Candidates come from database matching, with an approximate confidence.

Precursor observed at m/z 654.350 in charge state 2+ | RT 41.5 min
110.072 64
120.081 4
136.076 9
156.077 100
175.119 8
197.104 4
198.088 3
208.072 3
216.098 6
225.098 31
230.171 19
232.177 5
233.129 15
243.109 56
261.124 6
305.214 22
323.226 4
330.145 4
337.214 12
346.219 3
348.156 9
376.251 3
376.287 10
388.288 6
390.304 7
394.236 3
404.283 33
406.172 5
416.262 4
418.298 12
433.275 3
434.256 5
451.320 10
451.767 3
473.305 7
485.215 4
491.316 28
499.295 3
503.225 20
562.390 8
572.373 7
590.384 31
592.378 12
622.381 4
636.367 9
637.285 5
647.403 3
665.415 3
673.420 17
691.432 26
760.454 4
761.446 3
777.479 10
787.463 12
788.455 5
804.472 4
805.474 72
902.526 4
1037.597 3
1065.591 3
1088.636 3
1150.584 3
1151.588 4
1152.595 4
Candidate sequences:
1. [TMTpro]-VSVTNPYSH, probability 99%
PTMs: a TMTpro tag on the N-terminus; Molecular formula: C52[13C]7H91N13[15N]2O18; Intensity explained: 78%; Cleavages seen: 8 of 8; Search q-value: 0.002; Peptide ends: one end was not made by the enzyme
Fragment annotation:
- 110.072: immonium H
- 136.076: immonium Y
- 156.077: y1
- 198.088: internal TN-H2O
- 216.098: internal TN
- 225.098: y2-H2O
- 233.129: internal PY-CO
- 243.109: y2
- 261.124: internal PY
- 305.214: whole tag
- 330.145: internal PYS-H2O
- 348.156: internal PYS
- 376.287: a1
- 404.283: b1
- 406.172: y3
- 473.305: b2-H2O
- 485.215: y4-H2O
- 491.316: b2
- 503.225: y4
- 562.390: a3
- 572.373: b3-H2O
- 590.384: b3
- 673.420: b4-H2O
- 691.432: b4
- 777.479: a5
- 787.463: b5-H2O
- 788.455: b5-NH3
- 805.474: b5
- 902.526: b6
- 1037.597: a7
- 1065.591: b7

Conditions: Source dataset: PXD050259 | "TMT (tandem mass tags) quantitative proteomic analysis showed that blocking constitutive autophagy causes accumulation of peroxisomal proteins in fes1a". The sample under study is from Arabidopsis thaliana. Digestion was done with trypsin. Instrument: Q Exactive HF (fragmentation by HCD).